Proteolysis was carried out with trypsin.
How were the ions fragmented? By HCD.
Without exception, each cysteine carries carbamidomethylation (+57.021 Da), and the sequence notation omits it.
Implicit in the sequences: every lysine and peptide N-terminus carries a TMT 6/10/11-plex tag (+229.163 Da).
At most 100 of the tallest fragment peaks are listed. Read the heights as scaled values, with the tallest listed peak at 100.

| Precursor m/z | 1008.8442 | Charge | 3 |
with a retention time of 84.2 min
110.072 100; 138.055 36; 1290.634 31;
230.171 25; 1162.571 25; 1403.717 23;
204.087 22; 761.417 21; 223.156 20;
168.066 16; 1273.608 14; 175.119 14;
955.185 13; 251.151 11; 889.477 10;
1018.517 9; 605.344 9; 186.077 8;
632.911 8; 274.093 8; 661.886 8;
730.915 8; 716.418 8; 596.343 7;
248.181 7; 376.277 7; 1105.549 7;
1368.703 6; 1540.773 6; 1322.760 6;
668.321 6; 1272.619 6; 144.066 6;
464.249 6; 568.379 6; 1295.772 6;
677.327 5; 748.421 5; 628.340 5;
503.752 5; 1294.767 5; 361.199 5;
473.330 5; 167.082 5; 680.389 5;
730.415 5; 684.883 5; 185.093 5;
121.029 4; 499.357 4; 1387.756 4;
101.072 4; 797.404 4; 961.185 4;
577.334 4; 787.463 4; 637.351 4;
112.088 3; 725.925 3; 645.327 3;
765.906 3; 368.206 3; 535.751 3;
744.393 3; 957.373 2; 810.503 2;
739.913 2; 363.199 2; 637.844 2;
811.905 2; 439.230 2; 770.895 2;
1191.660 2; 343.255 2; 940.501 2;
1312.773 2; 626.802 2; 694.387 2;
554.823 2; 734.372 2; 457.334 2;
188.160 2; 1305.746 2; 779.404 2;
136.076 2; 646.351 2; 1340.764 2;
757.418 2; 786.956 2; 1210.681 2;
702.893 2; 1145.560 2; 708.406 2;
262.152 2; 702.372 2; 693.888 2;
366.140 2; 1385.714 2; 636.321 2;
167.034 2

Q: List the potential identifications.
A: LRS(ph)M(ox)QELSTLHIQGSEQPSLTTSR
How sure: 0.95

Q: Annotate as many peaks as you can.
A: y(1) (175.119), y(2) (262.152), y(3) (363.199), y(4) (464.249), y(5) (577.334), y(7) (761.417), y(8) (889.477), y(9) (1018.517), y(10) (1105.549), y(11) (1162.571), y(12) (1290.634), y(13) (1403.717), y(14) (1540.773), y(14)^2+ (770.895), b(1) (343.255), b(2) (499.357), b(6)^2+ (535.751), y(6)-H2O (646.351), y(7)-NH3 (744.393), y(12)-H2O (1272.619), y(12)-NH3 (1273.608), y(13)-H2O (1385.714), b(3)-H3PO4 (568.379), b(8)-H2O^2+ (626.802), b(9)-H2O^2+ (677.327), b(10)-H3PO4^2+ (693.888), internal PS-H2O (167.082), internal PS (185.093), internal LH-CO (223.156), internal LH (251.151), internal STLH (439.230), imm. Q (101.072), imm. H (110.072), imm. R-NH3 (112.088), whole tag (230.171), b(10)-H3PO4^2+ M+1 (694.387)

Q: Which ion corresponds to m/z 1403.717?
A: The ion y(13) gives the peak at m/z 1403.717; it corresponds to the last 13 residues (IQGSEQPSLTTSR), charge 1+.

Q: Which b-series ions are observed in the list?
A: b1, b2 and b6.

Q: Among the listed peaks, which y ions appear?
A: y1, y2, y3, y4, y5, y7, y8, y9, y10, y11, y12, y13 and y14.